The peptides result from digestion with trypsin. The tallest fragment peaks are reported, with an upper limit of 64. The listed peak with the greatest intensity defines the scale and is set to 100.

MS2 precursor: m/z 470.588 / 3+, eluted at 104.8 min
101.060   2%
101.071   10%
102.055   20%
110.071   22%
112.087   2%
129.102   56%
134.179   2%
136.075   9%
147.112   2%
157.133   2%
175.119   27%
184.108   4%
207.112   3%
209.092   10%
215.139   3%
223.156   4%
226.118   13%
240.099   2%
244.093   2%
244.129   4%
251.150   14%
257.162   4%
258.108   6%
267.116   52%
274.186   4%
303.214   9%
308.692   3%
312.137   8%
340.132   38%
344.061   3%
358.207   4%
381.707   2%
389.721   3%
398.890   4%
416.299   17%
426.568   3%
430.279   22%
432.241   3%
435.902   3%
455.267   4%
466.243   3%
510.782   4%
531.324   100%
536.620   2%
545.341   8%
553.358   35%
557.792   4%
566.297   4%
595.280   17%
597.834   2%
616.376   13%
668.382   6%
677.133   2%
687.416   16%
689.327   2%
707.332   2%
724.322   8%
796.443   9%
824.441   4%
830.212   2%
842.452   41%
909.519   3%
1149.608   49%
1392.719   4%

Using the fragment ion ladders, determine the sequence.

With a charge of 3+, the precursor at m/z 470.588 amounts to 1408.742 Da as a neutral molecule.

y ladder as read from the C-terminus, with water plus a proton (19.018) as the base:
y1 175.119: +156.101 = R
y2 303.214: +128.095 = K
y3 416.299: +113.085 = L/I
y4 553.358: +137.059 = H
y5 668.382: +115.024 = D
y6 796.443: +128.061 = Q
y7 909.519: +113.076 = L/I
Delta mass, final y ion to intact peptide (MH+): 500.23 = a gap, not read here

Result: {500.23}LQDHLKR, incomplete where a mass is shown. Leu and Ile weigh the same, so both are written L.

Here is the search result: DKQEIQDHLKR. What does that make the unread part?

The gap of 500.23 is DKQE, calculated 500.223.
The whole peptide comes to 1408.742 Da, against 1408.742 measured.

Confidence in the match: 98%
Peaks accounted for:
- Q immonium, 101.071
- E immonium, 102.055
- H immonium, 110.071
- R-NH3 immonium, 112.087
- y1, 175.119
- b2-H2O, 226.118
- b2, 244.129
- y2, 303.214
- y6-H2O 2+, 389.721
- y3, 416.299
- y7 2+, 455.267
- y8-H2O 2+, 510.782
- y4, 553.358
- y5, 668.382
- y6, 796.443
- y7, 909.519
- y9-NH3, 1149.608